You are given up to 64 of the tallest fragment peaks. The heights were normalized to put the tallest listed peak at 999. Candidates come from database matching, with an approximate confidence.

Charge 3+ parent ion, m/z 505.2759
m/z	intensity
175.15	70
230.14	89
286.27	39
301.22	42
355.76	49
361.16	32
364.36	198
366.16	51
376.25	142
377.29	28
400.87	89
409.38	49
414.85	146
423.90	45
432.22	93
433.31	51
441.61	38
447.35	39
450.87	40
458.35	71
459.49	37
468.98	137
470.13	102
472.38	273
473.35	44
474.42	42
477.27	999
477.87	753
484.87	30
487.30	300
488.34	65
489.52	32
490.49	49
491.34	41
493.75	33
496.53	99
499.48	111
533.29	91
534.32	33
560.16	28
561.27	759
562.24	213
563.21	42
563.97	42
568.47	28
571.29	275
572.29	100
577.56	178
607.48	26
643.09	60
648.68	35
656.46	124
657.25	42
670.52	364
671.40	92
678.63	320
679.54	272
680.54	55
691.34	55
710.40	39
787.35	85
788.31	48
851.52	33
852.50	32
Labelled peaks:
mz,ion
175.15,y1
361.16,y2
571.29,y4
364.36,y5++
477.27,y7++
607.48,y9++
301.22,b1
432.22,b2
561.27,b3
787.35,b5
472.38,b6++
577.56,b8++
670.52,b9++
499.48,p-H2O+++
562.24,b3 M+1
572.29,y4 M+1
788.31,b5 M+1
Shortlist:
1) [TMT6plex]-AMEPERPLWR (99%)
Elemental formula: C65[13C]4H109N18[15N]O17S; Calculated monoisotopic mass: 1512.8074 Da; Mass error: -1.0 ppm; Matched intensity: 48%; Bonds covered: 7 of 9; Observed mass: 1512.806 Da; Termini: one end was not made by the enzyme

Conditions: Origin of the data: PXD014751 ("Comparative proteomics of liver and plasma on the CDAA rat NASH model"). Organism of origin: Rattus norvegicus. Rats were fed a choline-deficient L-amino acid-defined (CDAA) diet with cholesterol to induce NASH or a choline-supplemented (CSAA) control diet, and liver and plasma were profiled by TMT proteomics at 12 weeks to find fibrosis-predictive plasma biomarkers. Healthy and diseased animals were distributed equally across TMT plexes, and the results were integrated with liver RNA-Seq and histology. Conditions of this sample: strain: Han Wistar (RjHan:WI); time: 12 weeks on diet; diet: CDAA and CSAA animals mixed in one TMT plex. The peptides come from proteins digested with trypsin. Fragment spectra were generated by CID and measured on Orbitrap Fusion Lumos. Fragment m/z values are accurate only to about 0.5.